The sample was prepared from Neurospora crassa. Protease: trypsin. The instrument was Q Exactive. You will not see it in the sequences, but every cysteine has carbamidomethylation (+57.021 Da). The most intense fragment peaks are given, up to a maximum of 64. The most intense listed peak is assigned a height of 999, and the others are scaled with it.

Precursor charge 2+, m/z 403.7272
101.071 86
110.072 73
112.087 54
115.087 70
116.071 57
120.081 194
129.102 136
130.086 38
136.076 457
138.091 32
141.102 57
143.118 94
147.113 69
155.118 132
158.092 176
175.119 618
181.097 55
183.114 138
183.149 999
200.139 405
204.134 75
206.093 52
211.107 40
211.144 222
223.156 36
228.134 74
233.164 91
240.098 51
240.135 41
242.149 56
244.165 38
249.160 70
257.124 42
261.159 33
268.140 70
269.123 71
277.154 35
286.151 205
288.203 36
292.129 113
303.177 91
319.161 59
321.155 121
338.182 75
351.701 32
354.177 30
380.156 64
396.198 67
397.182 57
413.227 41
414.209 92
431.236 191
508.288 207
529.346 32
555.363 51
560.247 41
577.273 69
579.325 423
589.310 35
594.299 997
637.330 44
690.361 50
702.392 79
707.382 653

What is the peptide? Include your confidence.
* NLAGLYR - 0.98

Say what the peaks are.
imm. R-NH3: 112.09
imm. Y: 136.08
y1-NH3: 158.09
y1: 175.12
a2: 200.14
b2-NH3: 211.11
b2: 228.13
internal-LAG: 242.15
y2-NH3: 321.16
y2: 338.18
y4: 508.29
y5: 579.33

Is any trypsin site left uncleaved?
Zero missed sites.